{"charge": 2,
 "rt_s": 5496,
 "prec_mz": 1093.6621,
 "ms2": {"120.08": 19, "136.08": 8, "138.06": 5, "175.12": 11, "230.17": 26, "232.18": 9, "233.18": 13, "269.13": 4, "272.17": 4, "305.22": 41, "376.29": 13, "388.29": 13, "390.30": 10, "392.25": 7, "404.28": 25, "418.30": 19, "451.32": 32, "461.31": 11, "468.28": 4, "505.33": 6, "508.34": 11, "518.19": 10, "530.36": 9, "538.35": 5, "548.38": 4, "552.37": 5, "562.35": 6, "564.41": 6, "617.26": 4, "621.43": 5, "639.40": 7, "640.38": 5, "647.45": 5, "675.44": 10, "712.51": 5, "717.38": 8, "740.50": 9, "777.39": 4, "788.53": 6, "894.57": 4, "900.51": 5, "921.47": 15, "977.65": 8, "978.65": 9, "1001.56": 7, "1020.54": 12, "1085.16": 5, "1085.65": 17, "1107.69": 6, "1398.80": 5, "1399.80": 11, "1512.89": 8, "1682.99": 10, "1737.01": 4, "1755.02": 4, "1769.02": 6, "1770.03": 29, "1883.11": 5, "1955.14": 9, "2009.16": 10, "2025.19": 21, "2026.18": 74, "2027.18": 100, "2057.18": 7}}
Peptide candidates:
1) (+304.21)-ISGLIYEETRGVLK(+304.21), 98%
Calculated monoisotopic mass: 2185.2967 Da | Error: +5.9 ppm | Bond coverage: 8 of 13 | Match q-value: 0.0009 | Neutral mass: 2185.310 Da | Stretches of unproven order: Y6-E8, T9-V12
Matched peaks:
451.32  y_1
564.41  y_2
977.65  y_6
1398.80  y_9
1769.02  y_13
418.30  b_1
505.33  b_2
562.35  b_3
675.44  b_4
788.53  b_5
390.30  a_1
647.45  a_4
136.08  Imm-Y
305.22  intact tag
978.65  y_6+i

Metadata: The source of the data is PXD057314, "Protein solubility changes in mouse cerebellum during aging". In terms of species, the sample is from Mus musculus. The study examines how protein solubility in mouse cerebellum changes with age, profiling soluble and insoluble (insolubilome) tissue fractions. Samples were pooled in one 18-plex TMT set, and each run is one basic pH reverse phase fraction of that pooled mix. Sample conditions: run type: fraction series; material: cerebellum; fraction: 20. The digesting enzyme was trypsin. MS2 spectra: HCD, acquired on Orbitrap Exploris 480.